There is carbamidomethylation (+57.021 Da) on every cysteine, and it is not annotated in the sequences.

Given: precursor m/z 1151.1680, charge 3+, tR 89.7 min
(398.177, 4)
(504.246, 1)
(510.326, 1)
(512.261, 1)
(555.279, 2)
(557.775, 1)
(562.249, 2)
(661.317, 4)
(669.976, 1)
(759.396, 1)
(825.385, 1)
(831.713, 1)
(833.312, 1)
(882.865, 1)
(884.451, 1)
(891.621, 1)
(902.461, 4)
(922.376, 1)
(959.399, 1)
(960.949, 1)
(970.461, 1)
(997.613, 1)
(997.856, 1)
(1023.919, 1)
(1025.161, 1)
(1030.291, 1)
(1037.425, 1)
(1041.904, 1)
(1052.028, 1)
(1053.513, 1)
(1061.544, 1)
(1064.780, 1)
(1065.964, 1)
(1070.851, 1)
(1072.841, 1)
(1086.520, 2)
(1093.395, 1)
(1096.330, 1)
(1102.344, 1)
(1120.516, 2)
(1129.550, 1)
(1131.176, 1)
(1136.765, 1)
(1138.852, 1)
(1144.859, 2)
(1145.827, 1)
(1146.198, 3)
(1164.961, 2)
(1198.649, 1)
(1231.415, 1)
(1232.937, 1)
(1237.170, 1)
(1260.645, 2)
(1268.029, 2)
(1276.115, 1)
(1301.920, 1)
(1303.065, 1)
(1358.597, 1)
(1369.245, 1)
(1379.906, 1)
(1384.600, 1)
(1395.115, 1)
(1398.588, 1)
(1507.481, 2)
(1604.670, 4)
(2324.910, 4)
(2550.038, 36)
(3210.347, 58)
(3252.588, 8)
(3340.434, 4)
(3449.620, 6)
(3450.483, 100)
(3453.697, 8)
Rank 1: IQPDTTFVPQPFSPDM[Oxidation]FHLDPDMCDMEPK (tentative, 45%); or IQPDTTFVPQPFSPDMFHLDPDM[Oxidation]CDMEPK (tentative, 40%)
Positional isomers that this scan does not fully resolve.
Measured neutral mass: 3450.482 Da
Ion assignments for the leading candidate: 504.246 = y4+, 2324.910 = y19+, 2550.038 = y21+, 1398.588 = y23++, 3210.347 = y27+, 555.279 = b5+, 902.461 = b8+, 1604.670 = b27++, 884.451 = b8-H2O+, 562.249 = int. PDTTF, 661.317 = int. PDTTFV

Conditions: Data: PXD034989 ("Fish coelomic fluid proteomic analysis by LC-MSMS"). Protease used: trypsin. For these measurements the instrument was timsTOF Pro.